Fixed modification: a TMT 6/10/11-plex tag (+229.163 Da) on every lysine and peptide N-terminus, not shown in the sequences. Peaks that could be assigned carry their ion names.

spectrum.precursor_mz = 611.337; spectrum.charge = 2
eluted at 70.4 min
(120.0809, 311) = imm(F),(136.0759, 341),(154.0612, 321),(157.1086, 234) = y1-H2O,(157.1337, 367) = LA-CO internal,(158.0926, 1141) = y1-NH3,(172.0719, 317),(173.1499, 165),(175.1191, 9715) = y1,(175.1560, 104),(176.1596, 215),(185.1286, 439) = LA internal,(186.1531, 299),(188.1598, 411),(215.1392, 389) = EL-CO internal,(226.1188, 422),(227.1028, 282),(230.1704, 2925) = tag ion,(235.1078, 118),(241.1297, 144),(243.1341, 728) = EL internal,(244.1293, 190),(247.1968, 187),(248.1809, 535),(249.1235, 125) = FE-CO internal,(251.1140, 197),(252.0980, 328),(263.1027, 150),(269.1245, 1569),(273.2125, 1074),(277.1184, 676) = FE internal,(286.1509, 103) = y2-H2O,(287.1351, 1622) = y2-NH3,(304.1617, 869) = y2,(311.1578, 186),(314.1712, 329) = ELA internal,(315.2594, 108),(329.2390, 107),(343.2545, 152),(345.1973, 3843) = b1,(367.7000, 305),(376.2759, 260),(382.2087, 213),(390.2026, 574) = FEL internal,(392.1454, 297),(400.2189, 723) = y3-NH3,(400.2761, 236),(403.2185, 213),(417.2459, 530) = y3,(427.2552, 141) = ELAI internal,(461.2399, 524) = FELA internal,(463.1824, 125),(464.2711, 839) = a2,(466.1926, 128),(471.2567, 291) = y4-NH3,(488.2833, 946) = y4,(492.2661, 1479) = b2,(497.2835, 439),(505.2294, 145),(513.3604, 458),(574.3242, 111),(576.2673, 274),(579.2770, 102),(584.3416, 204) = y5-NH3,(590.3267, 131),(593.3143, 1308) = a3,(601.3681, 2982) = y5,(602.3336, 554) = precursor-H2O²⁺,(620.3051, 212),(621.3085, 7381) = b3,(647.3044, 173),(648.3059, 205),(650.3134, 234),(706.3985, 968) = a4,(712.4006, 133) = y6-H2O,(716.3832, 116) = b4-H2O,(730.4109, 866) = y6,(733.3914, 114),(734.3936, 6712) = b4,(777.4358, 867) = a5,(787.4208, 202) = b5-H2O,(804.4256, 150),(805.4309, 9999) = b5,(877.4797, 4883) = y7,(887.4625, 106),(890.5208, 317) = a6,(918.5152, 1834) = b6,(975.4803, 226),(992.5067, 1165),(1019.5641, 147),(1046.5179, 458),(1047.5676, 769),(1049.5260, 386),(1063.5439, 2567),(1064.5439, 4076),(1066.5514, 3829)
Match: DFELAIER, very strong, 99%
Share of listed intensity explained: 73% | Bond coverage: 7 of 7 | Source protein: Calcium-binding protein (Scp2, O16158) | Location: 31-38 | Protein's organism: Drosophila melanogaster | Precursor neutral mass: 1220.659 Da

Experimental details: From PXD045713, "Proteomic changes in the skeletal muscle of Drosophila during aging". Organism(s): Drosophila melanogaster. Conditions of this sample: run type: fraction series; strain: w1118; material: thorax (skeletal muscle), male; mixed conditions: age 1 week and 8 weeks; fraction: 7. Proteolysis: trypsin. The measurements used Orbitrap Fusion as the mass spectrometer and HCD for fragmentation.